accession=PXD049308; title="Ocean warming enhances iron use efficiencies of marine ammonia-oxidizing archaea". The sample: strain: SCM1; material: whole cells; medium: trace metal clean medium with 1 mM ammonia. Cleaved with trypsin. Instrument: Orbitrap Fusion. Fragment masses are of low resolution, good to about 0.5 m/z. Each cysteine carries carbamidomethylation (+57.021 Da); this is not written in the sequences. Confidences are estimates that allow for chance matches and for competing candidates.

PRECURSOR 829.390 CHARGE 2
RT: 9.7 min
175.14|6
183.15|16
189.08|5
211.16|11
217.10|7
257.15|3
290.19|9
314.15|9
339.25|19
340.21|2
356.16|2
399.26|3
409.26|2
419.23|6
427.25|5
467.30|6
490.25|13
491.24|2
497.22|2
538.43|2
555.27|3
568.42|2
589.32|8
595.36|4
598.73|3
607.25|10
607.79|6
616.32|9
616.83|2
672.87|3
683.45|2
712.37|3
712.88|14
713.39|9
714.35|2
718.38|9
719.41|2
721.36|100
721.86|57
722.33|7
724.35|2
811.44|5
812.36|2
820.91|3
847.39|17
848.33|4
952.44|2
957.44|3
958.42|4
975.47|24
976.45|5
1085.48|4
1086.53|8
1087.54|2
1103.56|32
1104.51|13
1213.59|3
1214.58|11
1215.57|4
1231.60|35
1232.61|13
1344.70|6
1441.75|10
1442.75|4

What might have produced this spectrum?
SEPIQQQEEVAEDR
Confidence: 0.99

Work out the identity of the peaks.
m/z 175.14: y1
m/z 189.08: a2
m/z 217.10: b2
m/z 290.19: y2
m/z 314.15: b3
m/z 399.26: a4
m/z 409.26: b4-H2O
m/z 419.23: y3
m/z 427.25: b4
m/z 490.25: y4
m/z 491.24: y4 isotope
m/z 538.43: b5-NH3
m/z 555.27: b5
m/z 589.32: y5
m/z 607.25: y10-H2O 2+
m/z 616.32: y10 2+
m/z 672.87: y11 2+
m/z 683.45: b6
m/z 712.37: y12-H2O 2+
m/z 718.38: y6
m/z 719.41: y6 isotope
m/z 721.36: y12 2+
m/z 811.44: b7
m/z 812.36: b7 isotope
m/z 847.39: y7
m/z 848.33: y7 isotope
m/z 957.44: y8-H2O
m/z 958.42: y8-NH3
m/z 975.47: y8
m/z 976.45: y8 isotope
m/z 1085.48: y9-H2O
m/z 1086.53: y9-NH3
m/z 1087.54: y9-NH3 isotope
m/z 1103.56: y9
m/z 1104.51: y9 isotope
m/z 1213.59: y10-H2O
m/z 1214.58: y10-NH3
m/z 1215.57: y10-NH3 isotope
m/z 1231.60: y10
m/z 1232.61: y10 isotope
m/z 1344.70: y11
m/z 1441.75: y12
m/z 1442.75: y12 isotope

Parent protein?
Vitamin B12-dependent ribonucleotide reductase (Nmar_1627, A9A645), residues 842 to 855.

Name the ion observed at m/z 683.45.
The ion b6 gives the peak at m/z 683.45; it corresponds to the first 6 residues (SEPIQQ), charge 1+.